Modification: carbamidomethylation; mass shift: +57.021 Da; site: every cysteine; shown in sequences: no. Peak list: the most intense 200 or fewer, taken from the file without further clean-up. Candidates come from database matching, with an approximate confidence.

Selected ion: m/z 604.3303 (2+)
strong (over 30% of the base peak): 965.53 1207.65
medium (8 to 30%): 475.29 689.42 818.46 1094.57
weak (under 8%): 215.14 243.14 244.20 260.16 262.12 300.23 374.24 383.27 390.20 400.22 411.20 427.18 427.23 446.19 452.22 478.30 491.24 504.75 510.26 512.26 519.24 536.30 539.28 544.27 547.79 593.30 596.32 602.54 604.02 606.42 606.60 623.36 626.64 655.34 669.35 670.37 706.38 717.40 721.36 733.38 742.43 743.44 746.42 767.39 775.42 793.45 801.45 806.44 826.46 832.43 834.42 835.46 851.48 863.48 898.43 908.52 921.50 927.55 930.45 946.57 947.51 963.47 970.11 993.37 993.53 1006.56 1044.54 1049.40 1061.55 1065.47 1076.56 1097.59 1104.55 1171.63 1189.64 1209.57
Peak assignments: y3 374.24, y4 475.29, y5 689.42, y6 818.46, y7 965.53, y8 1094.57, y8++ 547.79, b2 243.14, b3 390.20, b4 519.24, b5 733.38, b6 834.42, b8 1061.55, y7-H2O 947.51, y8-H2O 1076.56, y8-NH3++ 539.28, a2 215.14, a4 491.24, precursor 1207.65
Matches:
1. LEFEK[hydroxyisobutyryl]TQVK: 0.90
Precursor error: -2.9 ppm
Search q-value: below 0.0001
Species: Mus musculus

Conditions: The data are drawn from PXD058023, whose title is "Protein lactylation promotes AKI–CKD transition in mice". The sample derives from Mus musculus. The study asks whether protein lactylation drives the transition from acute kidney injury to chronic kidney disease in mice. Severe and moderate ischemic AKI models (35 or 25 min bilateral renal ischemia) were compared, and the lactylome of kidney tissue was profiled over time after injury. Peptides were generated by digestion with trypsin. MS instrument: timsTOF Pro. Fragment m/z values are singly charged equivalents where a charge could be assigned, and as recorded otherwise.